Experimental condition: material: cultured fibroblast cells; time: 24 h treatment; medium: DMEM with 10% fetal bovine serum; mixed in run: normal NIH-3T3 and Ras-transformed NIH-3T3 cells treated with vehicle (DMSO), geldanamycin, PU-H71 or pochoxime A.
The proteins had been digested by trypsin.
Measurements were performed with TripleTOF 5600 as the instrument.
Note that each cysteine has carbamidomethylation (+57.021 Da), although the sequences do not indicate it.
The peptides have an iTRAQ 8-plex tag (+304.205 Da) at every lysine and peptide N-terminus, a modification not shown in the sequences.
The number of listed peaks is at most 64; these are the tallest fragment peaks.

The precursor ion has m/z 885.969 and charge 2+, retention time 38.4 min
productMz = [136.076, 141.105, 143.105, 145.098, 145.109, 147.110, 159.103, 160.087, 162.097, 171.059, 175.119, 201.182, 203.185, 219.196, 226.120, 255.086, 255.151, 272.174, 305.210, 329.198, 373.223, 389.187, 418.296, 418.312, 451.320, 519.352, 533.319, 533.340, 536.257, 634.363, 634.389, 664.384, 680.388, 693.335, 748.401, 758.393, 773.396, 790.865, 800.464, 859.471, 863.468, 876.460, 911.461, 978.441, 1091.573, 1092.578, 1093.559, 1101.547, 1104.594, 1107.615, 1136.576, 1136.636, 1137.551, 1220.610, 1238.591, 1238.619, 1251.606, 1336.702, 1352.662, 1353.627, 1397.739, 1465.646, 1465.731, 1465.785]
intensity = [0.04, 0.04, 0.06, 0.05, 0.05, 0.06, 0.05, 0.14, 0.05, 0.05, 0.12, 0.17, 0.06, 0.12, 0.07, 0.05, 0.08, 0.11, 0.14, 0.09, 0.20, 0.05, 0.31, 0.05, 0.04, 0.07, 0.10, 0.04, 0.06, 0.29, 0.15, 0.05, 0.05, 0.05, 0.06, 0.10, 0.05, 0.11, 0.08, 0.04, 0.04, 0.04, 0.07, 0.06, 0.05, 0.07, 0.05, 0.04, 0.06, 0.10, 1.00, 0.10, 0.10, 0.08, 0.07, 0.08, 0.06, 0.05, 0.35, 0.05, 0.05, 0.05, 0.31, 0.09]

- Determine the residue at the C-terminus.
  Arginine (R).

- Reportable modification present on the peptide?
  Modifications to report: none.

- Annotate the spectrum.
  175.119 (y1 +R) | 272.174 (y2 +P) | 693.335 (y6) | 1238.619 (y11) | 1353.627 (y12 +D) | 418.296 (b1 +L) | 533.319 (b2 +D) | 680.388 (b3 +F) | 1336.702 (b10) | 1220.610 (y11-H2O) | 136.076 (immonium Y) | 305.210 (whole tag)

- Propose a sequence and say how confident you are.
  #1 LDFIGVEGSNYPR, probability 90%
Likely interfering peptide: ITDPQYFLDTPR/2 at m/z 885.47, with 748.401 (y6) | 911.461 (y7) | 1136.576 (y9) | 1251.606 (y10)